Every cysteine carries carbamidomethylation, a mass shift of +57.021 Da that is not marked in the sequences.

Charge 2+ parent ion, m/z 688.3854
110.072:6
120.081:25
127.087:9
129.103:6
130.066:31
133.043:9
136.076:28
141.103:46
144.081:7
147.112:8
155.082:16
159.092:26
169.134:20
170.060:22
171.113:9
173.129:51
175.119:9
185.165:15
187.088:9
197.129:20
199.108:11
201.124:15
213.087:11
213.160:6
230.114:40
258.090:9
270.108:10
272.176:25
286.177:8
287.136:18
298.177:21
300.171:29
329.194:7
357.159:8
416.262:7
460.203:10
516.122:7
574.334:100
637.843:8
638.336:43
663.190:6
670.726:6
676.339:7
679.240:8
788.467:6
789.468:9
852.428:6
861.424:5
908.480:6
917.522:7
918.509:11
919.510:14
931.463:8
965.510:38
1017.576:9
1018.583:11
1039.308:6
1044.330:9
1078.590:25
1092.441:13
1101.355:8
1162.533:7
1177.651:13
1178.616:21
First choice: TPVLGTEIINYR (0.70)
Annotation: 136.076 = immonium Y, 171.113 = a2, 175.119 = y1, 199.108 = b2, 298.177 = b3, 908.480 = y7, 965.510 = y8, 1078.590 = y9, 1177.651 = y10

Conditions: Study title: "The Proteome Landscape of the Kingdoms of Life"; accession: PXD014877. Conditions of this sample: organism: Gallus gallus; fraction: high-pH fraction 7. For digestion, trypsin was used. Mass spectrometer Q Exactive, fragmentation HCD.